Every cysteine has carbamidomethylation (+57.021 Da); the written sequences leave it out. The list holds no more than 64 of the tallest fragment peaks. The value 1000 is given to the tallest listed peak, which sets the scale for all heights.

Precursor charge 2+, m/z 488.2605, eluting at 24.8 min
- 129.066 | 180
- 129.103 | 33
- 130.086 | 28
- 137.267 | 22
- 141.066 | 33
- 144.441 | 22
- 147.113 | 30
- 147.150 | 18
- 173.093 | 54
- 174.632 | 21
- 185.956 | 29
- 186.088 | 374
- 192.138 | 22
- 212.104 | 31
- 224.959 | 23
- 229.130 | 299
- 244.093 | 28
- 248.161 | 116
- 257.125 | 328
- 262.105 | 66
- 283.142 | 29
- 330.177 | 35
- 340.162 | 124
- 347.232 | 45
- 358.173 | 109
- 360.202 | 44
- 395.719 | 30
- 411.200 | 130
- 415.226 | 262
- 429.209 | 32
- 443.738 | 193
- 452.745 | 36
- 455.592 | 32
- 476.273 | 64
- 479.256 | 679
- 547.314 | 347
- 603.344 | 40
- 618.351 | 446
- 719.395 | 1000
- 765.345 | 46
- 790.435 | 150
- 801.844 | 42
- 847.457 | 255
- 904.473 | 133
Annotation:
147.11 → y1
248.16 → y2
347.23 → y3
476.27 → y4
547.31 → y5
618.35 → y6
719.40 → y7
360.20 → y7 2+
790.44 → y8
395.72 → y8 2+
847.46 → y9
904.47 → y10
452.75 → y10 2+
129.07 → b2
186.09 → b3
257.13 → b4
358.17 → b5
429.21 → b6
129.10 → y1-H2O
130.09 → y1-NH3
415.23 → y9-H2O 2+
443.74 → y10-H2O 2+
340.16 → b5-H2O
411.20 → b6-H2O
229.13 → a4
330.18 → a5
479.26 → p-H2O 2+
173.09 → internal-AT
Call: AGGATAAEVTK
Confidence: 99%
Monoisotopic mass: 974.5033 Da; Precursor error: +3.2 ppm; Matched intensity: 92%; Cleavages seen: 10 of 10; Source protein: Protein ripply1 (RIPPLY1, Q0D2K3); Position in protein: 79-89; Taxon: Homo sapiens; Order taken from the database: none

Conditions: This one is from Homo sapiens. Fragmentation used: HCD.